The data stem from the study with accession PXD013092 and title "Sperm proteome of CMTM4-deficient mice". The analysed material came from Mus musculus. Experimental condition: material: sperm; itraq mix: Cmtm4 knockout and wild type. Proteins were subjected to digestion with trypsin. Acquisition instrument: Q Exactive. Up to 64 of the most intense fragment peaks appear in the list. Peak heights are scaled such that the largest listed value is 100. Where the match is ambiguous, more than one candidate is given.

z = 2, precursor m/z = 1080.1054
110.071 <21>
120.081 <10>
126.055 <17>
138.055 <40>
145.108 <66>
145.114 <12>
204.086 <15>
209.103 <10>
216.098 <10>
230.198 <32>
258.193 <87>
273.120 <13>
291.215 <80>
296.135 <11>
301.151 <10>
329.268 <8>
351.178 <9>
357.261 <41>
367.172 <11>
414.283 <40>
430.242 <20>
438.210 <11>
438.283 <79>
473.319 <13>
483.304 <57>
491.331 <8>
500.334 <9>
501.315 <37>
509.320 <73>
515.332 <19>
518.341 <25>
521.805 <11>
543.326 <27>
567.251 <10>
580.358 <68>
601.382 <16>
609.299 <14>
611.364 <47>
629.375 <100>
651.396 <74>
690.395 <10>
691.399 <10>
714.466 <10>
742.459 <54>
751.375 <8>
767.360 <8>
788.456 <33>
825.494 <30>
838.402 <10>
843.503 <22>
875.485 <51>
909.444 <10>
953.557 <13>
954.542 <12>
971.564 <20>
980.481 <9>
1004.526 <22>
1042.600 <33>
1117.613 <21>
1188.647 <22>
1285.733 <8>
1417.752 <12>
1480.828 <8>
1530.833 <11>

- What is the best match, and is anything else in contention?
  (+144.10)-LVGSQLTQALESHAAAFK(+144.10)
P(correct): 99%
Competing matches: n/a

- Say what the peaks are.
  629.375 = b5 | 258.193 = b1 | 291.215 = y1 | 438.283 = y2 | 651.396 = y5 | 509.320 = y3 | 580.358 = y4 | 145.108 = intact tag | 483.304 = b4-H2O | 742.459 = b6 | 875.485 = y7 | 611.364 = b5-H2O | 357.261 = b2 | 414.283 = b3 | 501.315 = b4 | 788.456 = y6 | 1042.600 = b9 | 230.198 = a1 | 825.494 = b7-H2O | 843.503 = b7 | 1004.526 = y8 | 1188.647 = y10 | 110.071 = immonium H | 1117.613 = y9 | 971.564 = b8 | 601.382 = a5 | 953.557 = b8-H2O | 473.319 = a4 | 273.120 = int. GSQ | 954.542 = b8-NH3 | 1417.752 = y12 | 1530.833 = y13 | 296.135 = int. SHA | 367.172 = int. SHAA | 714.466 = a6 | 120.081 = immonium F | 301.151 = int. TQA | 209.103 = int. HA | 216.098 = int. SQ | 351.178 = int. HAAA | 329.268 = a2

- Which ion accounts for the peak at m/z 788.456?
  The ion y6 gives the peak at m/z 788.456; it corresponds to the last 6 residues (HAAAFK), charge 1+.

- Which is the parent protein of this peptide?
  Mannosyl-oligosaccharide glucosidase (Mogs, Q80UM7), residues 349 to 366.